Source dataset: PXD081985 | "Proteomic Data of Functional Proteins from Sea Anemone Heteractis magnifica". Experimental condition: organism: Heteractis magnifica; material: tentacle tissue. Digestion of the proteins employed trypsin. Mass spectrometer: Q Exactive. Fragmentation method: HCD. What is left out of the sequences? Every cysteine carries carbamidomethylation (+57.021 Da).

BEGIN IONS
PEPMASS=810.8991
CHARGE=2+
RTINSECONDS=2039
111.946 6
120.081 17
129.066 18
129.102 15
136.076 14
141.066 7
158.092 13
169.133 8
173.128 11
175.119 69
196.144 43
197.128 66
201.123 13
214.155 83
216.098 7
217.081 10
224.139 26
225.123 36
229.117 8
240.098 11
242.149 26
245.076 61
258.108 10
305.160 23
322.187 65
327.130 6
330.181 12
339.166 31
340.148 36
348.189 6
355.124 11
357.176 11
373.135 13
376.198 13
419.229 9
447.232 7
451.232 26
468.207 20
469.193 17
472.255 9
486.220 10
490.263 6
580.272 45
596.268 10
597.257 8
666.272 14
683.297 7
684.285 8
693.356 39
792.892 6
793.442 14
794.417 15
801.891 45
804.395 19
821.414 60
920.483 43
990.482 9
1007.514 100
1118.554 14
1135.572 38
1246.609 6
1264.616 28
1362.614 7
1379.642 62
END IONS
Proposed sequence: QLDEQSVQIEEFR
Assignment confidence: high
PTMs: none
Formula: C69H109N19O26
Error: +2.8 ppm
Backbone bonds with an ion: 11 of 12
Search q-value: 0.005
Annotation: imm. F (120.081), y(1)-NH3 (158.092), y(1) (175.119), int(LD-CO) (201.123), a(2) (214.155), int(QS) (216.098), int(DE-CO) (217.081), b(2)-H2O (224.139), b(2)-NH3 (225.123), int(LD) (229.117), int(EQ-H2O) (240.098), b(2) (242.149), int(DE) (245.076), int(EQ) (258.108), y(2)-NH3 (305.160), y(2) (322.187), b(3)-H2O (339.166), b(3)-NH3 (340.148), int(DEQ-H2O) (355.124), b(3) (357.176), int(DEQ) (373.135), y(3) (451.232), b(4)-H2O (468.207), b(4)-NH3 (469.193), b(4) (486.220), y(4) (580.272), b(5)-H2O (596.268), b(6)-H2O (683.297), b(6)-NH3 (684.285), y(5) (693.356), prec-H2O++ (801.891), y(6)-NH3 (804.395), y(6) (821.414), y(7) (920.483), y(8)-NH3 (990.482), y(8) (1007.514), y(9)-NH3 (1118.554), y(9) (1135.572), y(10)-H2O (1246.609), y(10) (1264.616), y(11)-NH3 (1362.614), y(11) (1379.642)